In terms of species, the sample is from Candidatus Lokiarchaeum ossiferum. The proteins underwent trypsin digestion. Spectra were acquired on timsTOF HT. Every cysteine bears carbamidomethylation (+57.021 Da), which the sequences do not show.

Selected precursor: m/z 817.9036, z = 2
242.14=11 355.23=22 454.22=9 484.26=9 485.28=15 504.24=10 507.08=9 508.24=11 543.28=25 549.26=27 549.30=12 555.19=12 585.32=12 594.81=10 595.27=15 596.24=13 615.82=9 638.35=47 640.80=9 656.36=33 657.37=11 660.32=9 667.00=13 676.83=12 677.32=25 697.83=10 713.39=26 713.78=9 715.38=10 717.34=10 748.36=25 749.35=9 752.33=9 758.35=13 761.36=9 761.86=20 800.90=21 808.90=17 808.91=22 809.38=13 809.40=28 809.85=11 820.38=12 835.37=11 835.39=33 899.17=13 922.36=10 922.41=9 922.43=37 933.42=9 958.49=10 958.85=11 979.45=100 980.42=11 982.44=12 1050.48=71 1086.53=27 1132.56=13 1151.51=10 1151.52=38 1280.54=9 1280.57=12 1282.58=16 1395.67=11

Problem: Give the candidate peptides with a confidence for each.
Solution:
#1 IQIETAGSSAQTSEGR (99%)

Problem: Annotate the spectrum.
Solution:
355.23 → b3
549.26 → y5
585.32 → b5
638.35 → b6-H2O
640.80 → y13²⁺
656.36 → b6
677.32 → y6
713.39 → b7
748.36 → y7
761.36 → y15²⁺
808.90 → precursor-H2O²⁺
809.40 → precursor-NH3²⁺
835.39 → y8
922.43 → y9
958.49 → b10
979.45 → y10
1050.48 → y11
1086.53 → b11
1151.52 → y12
1280.57 → y13

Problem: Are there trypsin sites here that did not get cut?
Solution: None present.

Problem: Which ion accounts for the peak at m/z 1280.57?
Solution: m/z 1280.57 corresponds to y13, i.e. the last 13 residues (ETAGSSAQTSEGR), charge 1+.

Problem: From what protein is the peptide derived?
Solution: HTH cro/C1-type domain-containing protein (NEF87_000646, A0ABY6HLS8), residues 136 to 151.